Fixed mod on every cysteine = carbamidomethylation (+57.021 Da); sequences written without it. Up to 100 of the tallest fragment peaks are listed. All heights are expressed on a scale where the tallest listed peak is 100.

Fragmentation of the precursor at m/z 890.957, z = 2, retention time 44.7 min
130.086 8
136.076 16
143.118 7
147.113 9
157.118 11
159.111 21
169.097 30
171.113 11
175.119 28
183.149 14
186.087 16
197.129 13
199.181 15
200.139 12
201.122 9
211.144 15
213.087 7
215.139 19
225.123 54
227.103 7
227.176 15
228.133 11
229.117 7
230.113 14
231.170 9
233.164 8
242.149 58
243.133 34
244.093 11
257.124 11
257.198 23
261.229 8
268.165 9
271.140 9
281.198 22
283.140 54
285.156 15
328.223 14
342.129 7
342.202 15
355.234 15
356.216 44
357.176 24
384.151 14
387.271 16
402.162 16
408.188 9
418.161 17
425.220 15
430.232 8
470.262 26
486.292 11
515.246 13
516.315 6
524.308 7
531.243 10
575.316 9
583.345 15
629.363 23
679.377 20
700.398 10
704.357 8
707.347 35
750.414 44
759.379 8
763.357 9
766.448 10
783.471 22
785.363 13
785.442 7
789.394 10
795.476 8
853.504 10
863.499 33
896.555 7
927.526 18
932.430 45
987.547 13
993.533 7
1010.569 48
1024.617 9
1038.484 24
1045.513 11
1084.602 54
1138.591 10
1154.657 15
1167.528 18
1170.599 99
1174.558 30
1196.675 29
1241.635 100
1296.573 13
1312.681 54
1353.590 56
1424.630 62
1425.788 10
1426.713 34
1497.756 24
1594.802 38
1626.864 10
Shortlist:
1) SVPANAACFLAYELVR, 99%
Modified residues: only the fixed ones; Monoisotopic mass: 1779.8978 Da; Intensity explained: 35%; Precursor neutral mass: 1779.899 Da
Fragment annotation:
  136.08 imm. Y
  159.11 a2
  169.10 b2-H2O
  175.12 y1
  257.12 ANA internal
  268.17 VPA internal
  283.14 PAN internal
  342.20 ELV internal
  387.27 y3
  516.32 y4
  679.38 y5
  750.41 y6
  789.39 y14-NH3(2+)
  863.50 y7
  993.53 y8-NH3
  1010.57 y8
  1170.60 y9
  1241.64 y10
  1312.68 y11
  1426.71 y12
  1497.76 y13
  1594.80 y14

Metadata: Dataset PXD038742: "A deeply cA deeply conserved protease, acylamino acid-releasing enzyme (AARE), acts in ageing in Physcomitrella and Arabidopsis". The study examines the role of acylamino acid-releasing enzymes (AARE), proteases acting on oxidized proteins, in plant ageing in the moss Physcomitrella and in Arabidopsis. Proteomics here covers immunoprecipitations of Citrine-tagged PpAARE isoforms from Physcomitrella protonema to identify the tagged protein and its interaction partners, including other AARE isoforms. Peptides were generated by digestion with trypsin. Spectra were acquired on Q Exactive.